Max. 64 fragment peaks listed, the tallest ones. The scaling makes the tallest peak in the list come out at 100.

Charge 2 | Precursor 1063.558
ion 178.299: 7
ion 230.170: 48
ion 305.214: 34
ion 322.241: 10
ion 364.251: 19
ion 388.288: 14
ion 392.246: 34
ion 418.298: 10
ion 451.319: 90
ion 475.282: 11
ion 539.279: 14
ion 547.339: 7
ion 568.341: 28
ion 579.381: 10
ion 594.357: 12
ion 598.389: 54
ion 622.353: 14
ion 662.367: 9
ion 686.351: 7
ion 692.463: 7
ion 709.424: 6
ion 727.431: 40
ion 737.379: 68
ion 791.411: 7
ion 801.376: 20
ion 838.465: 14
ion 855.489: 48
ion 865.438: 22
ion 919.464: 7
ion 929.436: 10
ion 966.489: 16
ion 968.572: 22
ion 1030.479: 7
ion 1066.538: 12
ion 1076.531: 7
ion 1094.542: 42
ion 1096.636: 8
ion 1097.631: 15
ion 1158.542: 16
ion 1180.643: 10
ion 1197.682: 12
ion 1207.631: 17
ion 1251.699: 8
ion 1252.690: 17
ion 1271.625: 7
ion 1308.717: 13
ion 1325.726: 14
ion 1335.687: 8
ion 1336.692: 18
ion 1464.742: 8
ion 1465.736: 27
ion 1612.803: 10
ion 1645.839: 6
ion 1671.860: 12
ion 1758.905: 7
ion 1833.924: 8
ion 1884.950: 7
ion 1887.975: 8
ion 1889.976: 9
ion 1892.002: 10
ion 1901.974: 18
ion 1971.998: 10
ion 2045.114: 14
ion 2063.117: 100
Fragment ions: 451.319 = y1+ +K(tmtpro), 598.389 = y2+ +F, 727.431 = y3+ +E, 855.489 = y4+ +Q, 968.572 = y5+ +I, 1096.636 = y6+ +Q, 1197.682 = y7+ +T, 1325.726 = y8+ +Q, 392.246 = b1+ +(tmtpro)-S, 539.279 = b2+ +M(ox), 686.351 = b3+ +F, 801.376 = b4+ +D, 929.436 = b5+ +Q, 1030.479 = b6+ +T, 1158.542 = b7+ +Q, 1271.625 = b8+ +I, 709.424 = y3-H2O+, 838.465 = y4-NH3+, 1180.643 = y7-NH3+, 1308.717 = y8-NH3+, 475.282 = b2-CH4SO+, 622.353 = b3-CH4SO+, 737.379 = b4-CH4SO+, 865.438 = b5-CH4SO+, 966.489 = b6-CH4SO+, 1094.542 = b7-CH4SO+, 1207.631 = b8-CH4SO+, 1335.687 = b9-CH4SO+, 364.251 = a1+, 305.214 = intact tag
Peptide: (tmtpro)-SM(ox)FDQTQIQEFK(tmtpro)
P(correct): 0.99
Modified residues: a TMTpro tag on the N-terminus, oxidation on M2 and a TMTpro tag on K12
Elemental formula: C82[13C]14H150N18[15N]4O29S
Protein match: Myosin regulatory light chain 11 (Myl11, P97457)
Protein positions: 20-31
Taxon: Mus musculus
Cleavage: one end was not made by the enzyme
Order not shown by the fragments: none

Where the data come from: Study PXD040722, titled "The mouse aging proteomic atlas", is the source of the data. Origin (species): Mus musculus. Conditions of this sample: strain: C57BL/6J; genotype: wild type; mixed in run: ages 6, 15, 24 and 30 months. The enzyme used for digestion was trypsin. The spectra were recorded on Orbitrap Fusion Lumos.